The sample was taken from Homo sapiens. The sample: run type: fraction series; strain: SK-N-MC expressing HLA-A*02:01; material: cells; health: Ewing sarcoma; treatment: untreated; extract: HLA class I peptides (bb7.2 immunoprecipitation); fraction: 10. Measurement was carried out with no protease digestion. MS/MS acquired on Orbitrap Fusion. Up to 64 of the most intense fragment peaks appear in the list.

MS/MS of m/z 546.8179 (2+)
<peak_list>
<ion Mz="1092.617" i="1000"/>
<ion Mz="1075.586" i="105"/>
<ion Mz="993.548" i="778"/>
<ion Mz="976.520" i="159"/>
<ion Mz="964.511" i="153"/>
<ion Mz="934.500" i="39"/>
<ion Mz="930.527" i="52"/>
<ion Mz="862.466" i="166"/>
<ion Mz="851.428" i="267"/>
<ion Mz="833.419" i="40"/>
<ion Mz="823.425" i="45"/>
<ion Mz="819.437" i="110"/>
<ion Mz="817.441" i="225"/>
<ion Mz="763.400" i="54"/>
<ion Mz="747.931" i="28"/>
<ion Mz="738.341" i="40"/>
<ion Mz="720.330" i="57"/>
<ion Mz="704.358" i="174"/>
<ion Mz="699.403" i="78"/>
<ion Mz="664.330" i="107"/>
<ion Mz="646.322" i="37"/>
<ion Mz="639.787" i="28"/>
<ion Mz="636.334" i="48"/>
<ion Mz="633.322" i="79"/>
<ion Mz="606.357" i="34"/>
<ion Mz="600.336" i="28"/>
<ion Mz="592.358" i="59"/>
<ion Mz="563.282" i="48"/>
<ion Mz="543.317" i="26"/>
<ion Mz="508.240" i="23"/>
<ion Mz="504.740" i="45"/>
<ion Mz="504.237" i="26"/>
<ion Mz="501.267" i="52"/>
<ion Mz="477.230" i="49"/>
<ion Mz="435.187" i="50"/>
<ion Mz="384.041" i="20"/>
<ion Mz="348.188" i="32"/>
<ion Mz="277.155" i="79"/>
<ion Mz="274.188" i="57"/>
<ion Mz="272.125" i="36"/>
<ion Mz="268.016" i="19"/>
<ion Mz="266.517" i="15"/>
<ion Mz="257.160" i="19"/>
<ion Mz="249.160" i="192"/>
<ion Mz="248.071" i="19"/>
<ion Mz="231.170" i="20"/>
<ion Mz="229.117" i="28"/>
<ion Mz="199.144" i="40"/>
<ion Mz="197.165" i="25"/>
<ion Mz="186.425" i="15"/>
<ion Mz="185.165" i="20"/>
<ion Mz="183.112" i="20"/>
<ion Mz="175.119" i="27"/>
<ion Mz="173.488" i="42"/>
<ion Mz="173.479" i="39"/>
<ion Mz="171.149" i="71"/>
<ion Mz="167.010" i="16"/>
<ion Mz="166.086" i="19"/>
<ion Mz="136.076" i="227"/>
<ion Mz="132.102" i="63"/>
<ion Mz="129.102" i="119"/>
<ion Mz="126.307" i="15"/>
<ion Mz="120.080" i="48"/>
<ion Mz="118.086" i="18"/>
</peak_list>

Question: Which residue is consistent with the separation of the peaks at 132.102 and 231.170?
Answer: A difference of 99.068 is observed; it matches valine (V), residue mass 99.068.

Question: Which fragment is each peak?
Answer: 993.55 (y9), 136.08 (imm Y), 862.47 (b8), 699.40 (b7), 171.15 (a2), 132.10 (y1), 435.19 (int(DGVY)), 199.14 (b2), 272.13 (int(DGV)), 600.34 (b6), 543.32 (b5), 231.17 (y2)

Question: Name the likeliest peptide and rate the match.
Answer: VVTKDGVYVL, probability 99%